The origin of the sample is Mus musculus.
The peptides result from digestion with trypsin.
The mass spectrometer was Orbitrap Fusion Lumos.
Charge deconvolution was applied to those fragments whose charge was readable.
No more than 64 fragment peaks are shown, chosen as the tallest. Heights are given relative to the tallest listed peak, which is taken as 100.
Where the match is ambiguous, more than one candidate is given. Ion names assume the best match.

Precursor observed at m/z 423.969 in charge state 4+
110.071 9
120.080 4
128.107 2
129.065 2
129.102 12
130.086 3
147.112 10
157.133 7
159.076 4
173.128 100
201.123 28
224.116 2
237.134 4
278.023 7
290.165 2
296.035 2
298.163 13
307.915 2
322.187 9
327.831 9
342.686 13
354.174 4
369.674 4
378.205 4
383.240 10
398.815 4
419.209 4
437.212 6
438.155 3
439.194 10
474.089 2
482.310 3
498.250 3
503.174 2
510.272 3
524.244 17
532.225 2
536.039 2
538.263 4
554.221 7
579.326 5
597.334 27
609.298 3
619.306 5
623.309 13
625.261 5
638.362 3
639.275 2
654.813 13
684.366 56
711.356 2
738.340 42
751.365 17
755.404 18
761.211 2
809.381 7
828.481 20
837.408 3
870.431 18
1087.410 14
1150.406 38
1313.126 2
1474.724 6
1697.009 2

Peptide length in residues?
The peptide has 16 residues.

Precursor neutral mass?
1691.847 Da, found by subtracting 1.00728 from the m/z and multiplying the difference by 4.

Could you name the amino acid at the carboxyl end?
Lysine, written K.

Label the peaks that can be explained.
H immonium = 110.07; y1-H2O = 129.10; y1-NH3 = 130.09; y1 = 147.11; internal AS = 159.08; a2 = 173.13; b2 = 201.12; internal VH = 237.13; y5-H2O++ = 290.17; internal AIH = 322.19; y6++ = 342.69; y7++ = 378.21; y3 = 383.24; internal HSDV = 439.19; y4 = 482.31; y14+++ = 498.25; y5-H2O = 579.33; y5 = 597.33; y12++ = 654.81; y6 = 684.37; y13++ = 711.36; y7 = 755.40; y8 = 870.43; y14-H2O = 1474.72

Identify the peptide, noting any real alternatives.
TVAIHSDVDASS(+27.99)VHVK (high)

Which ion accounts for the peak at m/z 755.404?
m/z 755.404 is y7: the last 7 residues (ASSVHVK), charge 1+.

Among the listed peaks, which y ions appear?
y1, y3, y4, y5, y6, y7, y8, y12, y13 and y14.

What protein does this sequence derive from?
Propionyl-CoA carboxylase alpha chain, mitochondrial (Pcca, Q91ZA3), residues 85 to 100.

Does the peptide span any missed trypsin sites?
No, none.